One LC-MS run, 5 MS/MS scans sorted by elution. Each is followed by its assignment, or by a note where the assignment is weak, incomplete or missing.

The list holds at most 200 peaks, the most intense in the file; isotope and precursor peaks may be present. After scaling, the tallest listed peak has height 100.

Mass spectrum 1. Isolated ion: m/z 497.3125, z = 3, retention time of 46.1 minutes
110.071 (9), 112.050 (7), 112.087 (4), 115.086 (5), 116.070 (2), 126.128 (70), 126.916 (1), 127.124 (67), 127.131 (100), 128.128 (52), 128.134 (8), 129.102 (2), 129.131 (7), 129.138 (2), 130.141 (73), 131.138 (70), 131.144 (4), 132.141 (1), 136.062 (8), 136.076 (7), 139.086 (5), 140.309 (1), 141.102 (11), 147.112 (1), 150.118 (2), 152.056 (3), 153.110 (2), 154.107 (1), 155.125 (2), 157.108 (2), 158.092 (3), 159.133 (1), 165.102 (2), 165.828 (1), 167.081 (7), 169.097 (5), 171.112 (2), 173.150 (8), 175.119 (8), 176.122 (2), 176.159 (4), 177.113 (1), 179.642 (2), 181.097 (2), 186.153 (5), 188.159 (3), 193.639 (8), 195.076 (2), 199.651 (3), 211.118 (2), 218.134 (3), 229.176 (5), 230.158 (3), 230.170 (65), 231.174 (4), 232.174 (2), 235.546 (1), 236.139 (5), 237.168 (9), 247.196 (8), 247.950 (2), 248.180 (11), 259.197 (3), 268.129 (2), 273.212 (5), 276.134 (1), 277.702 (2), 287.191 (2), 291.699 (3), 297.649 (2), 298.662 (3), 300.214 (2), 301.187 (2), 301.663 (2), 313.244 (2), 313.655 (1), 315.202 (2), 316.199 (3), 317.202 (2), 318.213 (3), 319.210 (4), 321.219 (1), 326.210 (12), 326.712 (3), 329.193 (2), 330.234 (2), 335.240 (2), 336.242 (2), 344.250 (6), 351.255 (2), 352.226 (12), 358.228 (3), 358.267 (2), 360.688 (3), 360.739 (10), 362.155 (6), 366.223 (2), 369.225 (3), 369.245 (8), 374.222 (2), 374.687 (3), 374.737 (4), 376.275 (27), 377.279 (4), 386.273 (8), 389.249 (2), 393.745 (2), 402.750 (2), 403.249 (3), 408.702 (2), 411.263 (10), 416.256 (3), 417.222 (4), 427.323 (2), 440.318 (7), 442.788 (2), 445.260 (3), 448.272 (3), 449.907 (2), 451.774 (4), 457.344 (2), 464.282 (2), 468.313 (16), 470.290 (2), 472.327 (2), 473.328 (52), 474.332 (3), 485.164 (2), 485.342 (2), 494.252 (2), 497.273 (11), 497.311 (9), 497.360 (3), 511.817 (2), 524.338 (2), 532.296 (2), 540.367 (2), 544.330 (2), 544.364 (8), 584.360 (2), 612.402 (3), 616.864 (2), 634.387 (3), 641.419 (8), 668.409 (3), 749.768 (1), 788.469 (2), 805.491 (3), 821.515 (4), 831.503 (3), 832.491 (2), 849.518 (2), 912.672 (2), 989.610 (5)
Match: [TMT6plex]-RVPS[Dehydrated]PTPAPK[TMT6plex]
How sure: probable, 90%
Other possibilities: none close
Annotation: Imm-R-NH3 at 112.087, reporter at 126.128, reporter at 127.124, reporter at 127.131, reporter at 128.128, reporter at 128.134, reporter at 129.131, reporter at 129.138, reporter at 130.141, reporter at 131.138, reporter at 131.144, reporter M+1 at 132.141, b(1)(2+) at 193.639, tag ion at 230.170, tag ion M+1 at 231.174, y(2)(2+) at 237.168, S[Dehydrated]PT internal at 268.129, b(3)(2+) at 291.699, b(4)(2+) at 326.210, b(4)(2+) M+1 at 326.712, y(1)-H2O at 358.267, b(5)-NH3(2+) at 366.223, b(5)(2+) at 374.737, y(1) at 376.275, y(1) M+1 at 377.279, b(1) at 386.273, b(6)-H2O(2+) at 416.256, a(2) at 457.344, b(2)-NH3 at 468.313, y(2) at 473.328, y(2) M+1 at 474.332, b(2) at 485.342, parent(3+) at 497.311, y(3) at 544.364, b(4)-NH3 at 634.387, y(4) at 641.419, y(6)-H2O at 821.515, b(6)-H2O at 831.503, b(6)-NH3 at 832.491, b(6) at 849.518

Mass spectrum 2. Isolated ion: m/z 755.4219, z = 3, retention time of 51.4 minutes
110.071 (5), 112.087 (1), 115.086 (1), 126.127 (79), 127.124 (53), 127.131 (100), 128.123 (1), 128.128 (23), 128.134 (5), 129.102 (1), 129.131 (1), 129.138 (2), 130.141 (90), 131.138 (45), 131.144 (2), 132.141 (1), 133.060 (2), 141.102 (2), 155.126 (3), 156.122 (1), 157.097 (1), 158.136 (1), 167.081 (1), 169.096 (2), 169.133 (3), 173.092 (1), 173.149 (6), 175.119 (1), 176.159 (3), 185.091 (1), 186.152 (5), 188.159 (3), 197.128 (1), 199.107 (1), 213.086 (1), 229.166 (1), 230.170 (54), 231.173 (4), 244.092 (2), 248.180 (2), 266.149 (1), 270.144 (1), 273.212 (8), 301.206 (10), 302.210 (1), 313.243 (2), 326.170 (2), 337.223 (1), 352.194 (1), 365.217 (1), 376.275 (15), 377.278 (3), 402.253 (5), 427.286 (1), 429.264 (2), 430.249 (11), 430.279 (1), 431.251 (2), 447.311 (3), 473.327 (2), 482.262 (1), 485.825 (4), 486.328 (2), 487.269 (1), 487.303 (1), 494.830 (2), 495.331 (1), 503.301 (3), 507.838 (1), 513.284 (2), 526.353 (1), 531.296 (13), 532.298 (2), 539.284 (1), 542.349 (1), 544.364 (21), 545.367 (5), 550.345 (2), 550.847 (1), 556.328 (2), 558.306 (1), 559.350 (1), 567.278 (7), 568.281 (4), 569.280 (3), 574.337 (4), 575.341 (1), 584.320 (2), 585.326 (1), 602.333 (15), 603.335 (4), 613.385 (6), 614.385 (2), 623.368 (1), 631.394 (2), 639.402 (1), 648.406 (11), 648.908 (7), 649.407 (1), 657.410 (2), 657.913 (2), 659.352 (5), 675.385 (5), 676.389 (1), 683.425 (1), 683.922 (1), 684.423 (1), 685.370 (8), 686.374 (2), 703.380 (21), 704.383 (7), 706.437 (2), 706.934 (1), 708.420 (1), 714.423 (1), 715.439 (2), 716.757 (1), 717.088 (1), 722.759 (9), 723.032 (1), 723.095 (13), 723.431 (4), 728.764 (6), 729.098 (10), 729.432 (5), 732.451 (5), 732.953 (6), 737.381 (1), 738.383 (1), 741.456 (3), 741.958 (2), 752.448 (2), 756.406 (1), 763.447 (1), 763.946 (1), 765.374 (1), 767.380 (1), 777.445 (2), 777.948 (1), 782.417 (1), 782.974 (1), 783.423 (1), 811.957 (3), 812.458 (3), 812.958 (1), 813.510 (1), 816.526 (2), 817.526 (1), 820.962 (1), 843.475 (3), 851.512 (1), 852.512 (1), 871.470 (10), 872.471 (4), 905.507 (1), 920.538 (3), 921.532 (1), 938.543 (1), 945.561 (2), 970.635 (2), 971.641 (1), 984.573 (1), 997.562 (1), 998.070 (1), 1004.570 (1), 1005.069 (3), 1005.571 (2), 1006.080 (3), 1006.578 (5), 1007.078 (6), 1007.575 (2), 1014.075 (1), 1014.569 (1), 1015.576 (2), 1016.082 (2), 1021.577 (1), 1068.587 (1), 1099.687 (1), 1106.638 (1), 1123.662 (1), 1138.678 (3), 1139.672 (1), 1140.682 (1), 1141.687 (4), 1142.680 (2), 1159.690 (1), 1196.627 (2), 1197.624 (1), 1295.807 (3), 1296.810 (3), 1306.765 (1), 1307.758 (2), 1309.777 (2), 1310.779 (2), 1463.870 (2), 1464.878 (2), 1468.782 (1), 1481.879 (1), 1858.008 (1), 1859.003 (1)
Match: [TMT6plex]-AETATPAPVEK[TMT6plex]S[Phospho]PAK[TMT6plex]
How sure: secure, 99%
Other possibilities: none close
Annotation: reporter at 126.127, reporter at 127.124, reporter at 127.131, reporter at 128.123, reporter at 128.128, reporter at 128.134, reporter at 129.131, reporter at 129.138, reporter at 130.141, reporter at 131.138, reporter at 131.144, reporter M+1 at 132.141, PA-CO internal at 141.102, PA internal at 169.096, PV-CO internal at 169.133, TA internal at 173.092, PV internal at 197.128, TP internal at 199.107, tag ion at 230.170, tag ion M+1 at 231.173, PAP internal at 266.149, ATP internal at 270.144, a(1) at 273.212, b(1) at 301.206, b(1) M+1 at 302.210, PVE internal at 326.170, PAPV internal at 365.217, y(1) at 376.275, y(1) M+1 at 377.278, a(2) at 402.253, b(2) at 430.249, b(2) M+1 at 431.251, y(2) at 447.311, y(5)-H3PO4(2+) at 485.825, y(5)-H3PO4(2+) M+1 at 486.328, EK[TMT6plex] internal at 487.303, a(3) at 503.301, b(3)-H2O at 513.284, y(3)-H2O at 526.353, b(3) at 531.296, b(3) M+1 at 532.298, y(3) at 544.364, y(3) M+1 at 545.367, y(6)-H3PO4(2+) at 550.345, y(6)-H3PO4(2+) M+1 at 550.847, a(4) at 574.337, a(4) M+1 at 575.341, b(4)-H2O at 584.320, b(4)-H2O M+1 at 585.326, b(4) at 602.333, b(4) M+1 at 603.335, y(4)-H3PO4 at 613.385, y(4)-H3PO4 M+1 at 614.385, y(8)-H3PO4(2+) at 648.406, y(8)-H3PO4(2+) M+1 at 648.908, y(8)-H3PO4(2+) M+2 at 649.407, a(5) at 675.385, a(5) M+1 at 676.389, PVEK[TMT6plex] internal at 683.425, y(9)-H3PO4(2+) at 683.922, y(9)-H3PO4(2+) M+1 at 684.423, b(5)-H2O at 685.370, b(5)-H2O M+1 at 686.374, b(5) at 703.380, b(5) M+1 at 704.383, parent-H3PO4(3+) at 722.759, parent-H3PO4(3+) M+1 at 723.095, parent-H3PO4(3+) M+2 at 723.431, y(10)-H3PO4(2+) at 732.451, y(10)-H3PO4(2+) M+1 at 732.953, b(11)(2+) at 777.445, b(11)(2+) M+1 at 777.948, b(6)-H2O at 782.417, y(11)-H3PO4(2+) at 782.974, b(6)-H2O M+1 at 783.423, b(12)-H3PO4(2+) at 811.957, b(12)-H3PO4(2+) M+1 at 812.458, b(12)-H3PO4(2+) M+2 at 812.958, a(7) at 843.475, PAPVEK[TMT6plex] internal at 851.512, PAPVEK[TMT6plex] internal M+1 at 852.512, b(7) at 871.470, b(7) M+1 at 872.471, y(5)-H3PO4 at 970.635, y(5)-H3PO4 M+1 at 971.641, y(6)-H3PO4 at 1099.687, b(10) at 1196.627, b(10) M+1 at 1197.624, y(8)-H3PO4 at 1295.807, y(8)-H3PO4 M+1 at 1296.810

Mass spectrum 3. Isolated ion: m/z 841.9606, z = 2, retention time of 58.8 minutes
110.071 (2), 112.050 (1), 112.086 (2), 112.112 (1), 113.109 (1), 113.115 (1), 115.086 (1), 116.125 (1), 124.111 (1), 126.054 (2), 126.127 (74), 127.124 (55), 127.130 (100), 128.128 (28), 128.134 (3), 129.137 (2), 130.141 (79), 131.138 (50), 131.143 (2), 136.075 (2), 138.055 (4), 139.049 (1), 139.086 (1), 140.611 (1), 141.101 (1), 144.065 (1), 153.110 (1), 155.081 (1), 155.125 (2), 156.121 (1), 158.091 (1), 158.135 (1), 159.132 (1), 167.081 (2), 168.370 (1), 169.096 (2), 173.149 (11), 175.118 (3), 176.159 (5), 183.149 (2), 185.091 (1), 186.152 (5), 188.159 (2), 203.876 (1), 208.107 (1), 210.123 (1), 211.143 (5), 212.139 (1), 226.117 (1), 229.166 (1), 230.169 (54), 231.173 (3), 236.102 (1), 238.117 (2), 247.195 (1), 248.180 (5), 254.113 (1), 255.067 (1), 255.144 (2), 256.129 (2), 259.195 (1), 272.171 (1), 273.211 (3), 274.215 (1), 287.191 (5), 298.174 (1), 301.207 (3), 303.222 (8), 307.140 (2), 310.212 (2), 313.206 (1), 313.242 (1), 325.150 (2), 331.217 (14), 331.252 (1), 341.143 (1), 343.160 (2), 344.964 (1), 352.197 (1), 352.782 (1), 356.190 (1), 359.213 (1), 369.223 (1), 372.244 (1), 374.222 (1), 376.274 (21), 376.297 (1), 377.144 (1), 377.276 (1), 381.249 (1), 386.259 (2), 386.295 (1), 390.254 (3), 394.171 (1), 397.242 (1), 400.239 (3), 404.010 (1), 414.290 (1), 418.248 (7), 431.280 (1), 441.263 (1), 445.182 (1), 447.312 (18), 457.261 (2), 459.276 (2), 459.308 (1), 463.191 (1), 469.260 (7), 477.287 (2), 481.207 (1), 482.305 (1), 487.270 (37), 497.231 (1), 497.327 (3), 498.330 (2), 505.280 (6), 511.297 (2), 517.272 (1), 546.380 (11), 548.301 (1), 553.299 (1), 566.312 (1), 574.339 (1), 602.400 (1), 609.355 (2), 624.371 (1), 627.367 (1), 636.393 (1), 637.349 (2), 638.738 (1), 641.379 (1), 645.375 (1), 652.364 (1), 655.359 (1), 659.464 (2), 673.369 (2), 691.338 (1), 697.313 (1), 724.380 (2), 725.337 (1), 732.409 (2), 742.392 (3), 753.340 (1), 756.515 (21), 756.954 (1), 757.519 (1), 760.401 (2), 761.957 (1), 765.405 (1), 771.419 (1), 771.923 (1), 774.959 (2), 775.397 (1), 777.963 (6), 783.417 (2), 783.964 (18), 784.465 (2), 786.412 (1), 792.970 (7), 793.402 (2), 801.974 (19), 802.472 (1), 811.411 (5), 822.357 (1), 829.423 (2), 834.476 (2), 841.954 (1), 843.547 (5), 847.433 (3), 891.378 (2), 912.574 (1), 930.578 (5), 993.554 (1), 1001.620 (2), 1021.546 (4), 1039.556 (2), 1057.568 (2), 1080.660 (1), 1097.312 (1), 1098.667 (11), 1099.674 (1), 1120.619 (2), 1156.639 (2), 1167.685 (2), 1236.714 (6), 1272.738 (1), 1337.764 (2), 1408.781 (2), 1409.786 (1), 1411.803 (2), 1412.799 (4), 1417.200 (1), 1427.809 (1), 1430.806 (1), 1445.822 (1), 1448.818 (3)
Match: [TMT6plex]-TSS[Phospho]PASSPLVAK[TMT6plex]
How sure: secure, 98%
Other possibilities: none close
Annotation: reporter at 126.127, reporter at 127.124, reporter at 127.130, reporter at 128.128, reporter at 128.134, reporter at 129.137, reporter at 130.141, reporter at 131.138, reporter at 131.143, tag ion at 230.169, tag ion M+1 at 231.173, PAS-H2O internal at 238.117, PAS internal at 256.129, SPL internal at 298.174, a(1) at 303.222, PLV internal at 310.212, b(1) at 331.217, PASS internal at 343.160, y(1) at 376.274, y(1) M+1 at 377.276, PLVA internal at 381.249, a(2) at 390.254, SPLV internal at 397.242, b(2)-H2O at 400.239, b(2) at 418.248, y(2) at 447.312, b(3)-H3PO4 at 487.270, y(3) at 546.380, PASSPL internal at 553.299, b(5)-H3PO4 at 655.359, y(4) at 659.464, a(5) at 725.337, b(6)-H3PO4 at 742.392, b(5) at 753.340, y(5) at 756.515, y(5) M+1 at 757.519, parent-H3PO4(2+) at 792.970, b(6)-H2O at 822.357, b(7)-H3PO4 at 829.423, parent(2+) at 841.954, y(7)-H2O at 912.574, y(7) at 930.578, y(8) at 1001.620, b(9)-H3PO4 at 1039.556, y(9)-H2O at 1080.660, y(9) at 1098.667, y(9) M+1 at 1099.674, y(10)-H3PO4 at 1167.685

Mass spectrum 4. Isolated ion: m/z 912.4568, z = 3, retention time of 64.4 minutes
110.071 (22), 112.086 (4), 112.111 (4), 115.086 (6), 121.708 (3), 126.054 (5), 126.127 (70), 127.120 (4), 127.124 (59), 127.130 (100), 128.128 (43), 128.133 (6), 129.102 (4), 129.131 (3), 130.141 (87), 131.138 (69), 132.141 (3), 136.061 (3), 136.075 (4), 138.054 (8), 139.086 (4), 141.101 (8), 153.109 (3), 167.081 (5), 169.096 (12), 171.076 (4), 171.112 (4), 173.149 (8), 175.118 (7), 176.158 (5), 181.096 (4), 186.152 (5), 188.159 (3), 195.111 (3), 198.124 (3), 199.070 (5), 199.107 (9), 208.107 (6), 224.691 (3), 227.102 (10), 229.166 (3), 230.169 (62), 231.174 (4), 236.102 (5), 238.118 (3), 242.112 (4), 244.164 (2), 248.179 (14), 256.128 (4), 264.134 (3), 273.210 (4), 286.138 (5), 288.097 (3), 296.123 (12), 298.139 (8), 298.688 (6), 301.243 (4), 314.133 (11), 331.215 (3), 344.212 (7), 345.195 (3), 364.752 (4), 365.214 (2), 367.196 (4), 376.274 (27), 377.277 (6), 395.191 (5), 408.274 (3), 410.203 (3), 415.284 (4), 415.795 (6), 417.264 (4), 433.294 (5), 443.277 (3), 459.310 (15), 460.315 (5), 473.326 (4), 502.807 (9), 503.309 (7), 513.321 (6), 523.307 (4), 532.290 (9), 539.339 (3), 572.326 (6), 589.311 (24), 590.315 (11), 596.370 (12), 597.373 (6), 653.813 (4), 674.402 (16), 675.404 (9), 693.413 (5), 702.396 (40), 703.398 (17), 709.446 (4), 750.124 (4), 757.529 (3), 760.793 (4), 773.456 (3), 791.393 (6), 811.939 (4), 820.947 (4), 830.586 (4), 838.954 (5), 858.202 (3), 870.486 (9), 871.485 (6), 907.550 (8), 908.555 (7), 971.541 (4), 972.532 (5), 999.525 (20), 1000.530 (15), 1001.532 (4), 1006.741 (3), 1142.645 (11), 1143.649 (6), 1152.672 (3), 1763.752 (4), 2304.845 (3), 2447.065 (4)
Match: [TMT6plex]-NTSGLPAEPESVSS[Phospho]PPTLHM[Oxidation]K[TMT6plex] picked at isotope +2
How sure: uncertain, 50%
Other possibilities: [TMT6plex]-NTSGLPAEPESVS[Phospho]SPPTLHM[Oxidation]K[TMT6plex] picked at isotope +2 [outside chance, 20%]; [TMT6plex]-NTSGLPAEPES[Phospho]VSSPPTLHM[Oxidation]K[TMT6plex] picked at isotope +2 [outside chance, 20%]
Same sequence; the site is what is uncertain.
Annotation for the first candidate: Imm-H at 110.071, reporter at 126.127, reporter at 127.120, reporter at 127.124, reporter at 127.130, reporter at 128.128, reporter at 128.133, reporter at 129.131, reporter at 130.141, reporter at 131.138, reporter M+1 at 132.141, tag ion at 230.169, tag ion M+1 at 231.174, PES-H2O internal at 296.123, PAE internal at 298.139, PES internal at 314.133, b(1) at 344.212, y(1) at 376.274, y(1) M+1 at 377.277, PAEP internal at 395.191, a(2) at 417.264, y(2)-CH4SO at 459.310, y(2)-CH4SO M+1 at 460.315, y(2) at 523.307, b(3) at 532.290, b(4) at 589.311, b(4) M+1 at 590.315, y(3)-CH4SO at 596.370, y(3)-CH4SO M+1 at 597.373, a(5) at 674.402, a(5) M+1 at 675.404, b(5) at 702.396, b(5) M+1 at 703.398, y(4) at 773.456, b(7) at 870.486, b(7) M+1 at 871.485, y(6)-CH4SO at 907.550, y(6)-CH4SO M+1 at 908.555, y(6) at 971.541, b(8) at 999.525, b(8) M+1 at 1000.530, b(8) M+2 at 1001.532

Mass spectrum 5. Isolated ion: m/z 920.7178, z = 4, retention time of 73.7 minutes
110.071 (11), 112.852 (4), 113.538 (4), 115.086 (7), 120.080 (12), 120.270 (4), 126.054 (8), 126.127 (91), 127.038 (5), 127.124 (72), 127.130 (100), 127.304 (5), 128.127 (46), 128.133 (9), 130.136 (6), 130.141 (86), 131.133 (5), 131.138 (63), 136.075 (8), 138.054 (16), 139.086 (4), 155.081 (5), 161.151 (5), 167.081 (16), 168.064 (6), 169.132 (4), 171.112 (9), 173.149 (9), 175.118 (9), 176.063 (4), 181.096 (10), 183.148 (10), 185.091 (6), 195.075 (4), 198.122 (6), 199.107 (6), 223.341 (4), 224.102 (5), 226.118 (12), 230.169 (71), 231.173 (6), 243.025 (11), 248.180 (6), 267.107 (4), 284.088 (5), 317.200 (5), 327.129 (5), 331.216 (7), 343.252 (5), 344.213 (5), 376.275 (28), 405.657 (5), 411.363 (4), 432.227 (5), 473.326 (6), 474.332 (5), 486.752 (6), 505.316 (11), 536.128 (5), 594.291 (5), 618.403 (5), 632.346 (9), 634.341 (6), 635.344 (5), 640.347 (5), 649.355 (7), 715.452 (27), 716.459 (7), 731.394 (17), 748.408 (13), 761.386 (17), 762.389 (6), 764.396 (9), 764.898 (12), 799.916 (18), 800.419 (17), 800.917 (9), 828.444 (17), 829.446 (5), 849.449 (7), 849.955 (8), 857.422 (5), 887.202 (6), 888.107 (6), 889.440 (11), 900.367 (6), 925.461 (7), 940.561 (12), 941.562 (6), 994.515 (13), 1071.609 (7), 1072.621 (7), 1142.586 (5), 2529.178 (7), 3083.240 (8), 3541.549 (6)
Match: [TMT6plex]-K[TMT6plex]EEPEPETEAVSSS[Phospho]QEIPTMPQPIEK[TMT6plex] picked at isotope +2
How sure: outside chance, 25%
Other possibilities: [TMT6plex]-K[TMT6plex]EEPEPETEAVSS[Phospho]SQEIPTMPQPIEK[TMT6plex] picked at isotope +2 [outside chance, 25%]; [TMT6plex]-K[TMT6plex]EEPEPETEAVSSSQEIPT[Phospho]MPQPIEK[TMT6plex] picked at isotope +2 [outside chance, 20%]; [TMT6plex]-K[TMT6plex]EEPEPETEAVS[Phospho]SSQEIPTMPQPIEK[TMT6plex] picked at isotope +2 [outside chance, 15%]
Same sequence; the site is what is uncertain.
Annotation for the first candidate: reporter at 126.127, reporter at 127.124, reporter at 127.130, reporter at 128.127, reporter at 128.133, reporter at 130.136, reporter at 130.141, reporter at 131.133, reporter at 131.138, tag ion at 230.169, tag ion M+1 at 231.173, y(1) at 376.275, y(2) at 505.316, y(3) at 618.403, b(7)-H2O(2+) at 640.347, b(7)(2+) at 649.355, y(4) at 715.452, y(4) M+1 at 716.459, b(9)(2+) at 764.396, b(9)(2+) M+1 at 764.898, b(10)(2+) at 799.916, b(10)(2+) M+1 at 800.419, b(10)(2+) M+2 at 800.917, b(11)(2+) at 849.449, b(11)(2+) M+1 at 849.955, y(6) at 940.561, y(6) M+1 at 941.562, b(5) at 1071.609

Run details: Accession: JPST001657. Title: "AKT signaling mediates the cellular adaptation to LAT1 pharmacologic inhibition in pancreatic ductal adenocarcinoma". The biological material was derived from Homo sapiens. Proteins were cut into peptides with trypsin. These spectra were measured on Q Exactive.